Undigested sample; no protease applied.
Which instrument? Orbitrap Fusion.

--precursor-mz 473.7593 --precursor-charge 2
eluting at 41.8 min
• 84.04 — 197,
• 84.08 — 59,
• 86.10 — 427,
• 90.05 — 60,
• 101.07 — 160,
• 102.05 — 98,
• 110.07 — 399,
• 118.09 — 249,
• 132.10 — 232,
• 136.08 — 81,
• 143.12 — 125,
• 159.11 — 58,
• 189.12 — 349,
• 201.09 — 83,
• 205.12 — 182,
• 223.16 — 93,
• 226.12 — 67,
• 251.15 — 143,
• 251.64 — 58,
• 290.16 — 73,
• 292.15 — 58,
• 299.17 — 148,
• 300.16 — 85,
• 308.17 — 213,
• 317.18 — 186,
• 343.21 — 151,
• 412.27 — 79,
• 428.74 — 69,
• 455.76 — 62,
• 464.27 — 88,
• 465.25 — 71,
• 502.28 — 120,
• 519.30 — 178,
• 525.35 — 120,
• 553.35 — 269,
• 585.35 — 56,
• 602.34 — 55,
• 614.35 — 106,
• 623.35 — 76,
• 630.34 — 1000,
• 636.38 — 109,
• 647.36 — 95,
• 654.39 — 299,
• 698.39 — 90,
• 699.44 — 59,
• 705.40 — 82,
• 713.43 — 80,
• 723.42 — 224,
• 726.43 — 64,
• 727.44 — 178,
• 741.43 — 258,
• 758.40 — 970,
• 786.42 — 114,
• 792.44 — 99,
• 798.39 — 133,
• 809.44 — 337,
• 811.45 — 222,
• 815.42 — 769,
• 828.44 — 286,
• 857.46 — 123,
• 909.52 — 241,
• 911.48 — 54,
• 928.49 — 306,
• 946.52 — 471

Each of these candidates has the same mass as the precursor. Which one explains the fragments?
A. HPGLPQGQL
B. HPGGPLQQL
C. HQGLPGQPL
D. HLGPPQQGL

The answer is HLGPPQQGL, option D.

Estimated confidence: 99%
Fragment matches: 630.34 b6 | 758.40 b7 | 815.42 b8 | 946.52 prec | 86.10 imm L/I | 110.07 imm H | 189.12 y2 | 132.10 y1 | 308.17 b3 | 84.04 imm Q-NH3 | 317.18 y3 | 101.07 imm Q | 299.17 y3-H2O | 251.15 b2 | 798.39 b8-NH3 | 502.28 b5 | 223.16 a2 | 300.16 y3-NH3 | 290.16 b3-H2O | 465.25 prec-NH3++ | 226.12 int. PQ | 251.64 b5++ | 602.34 a6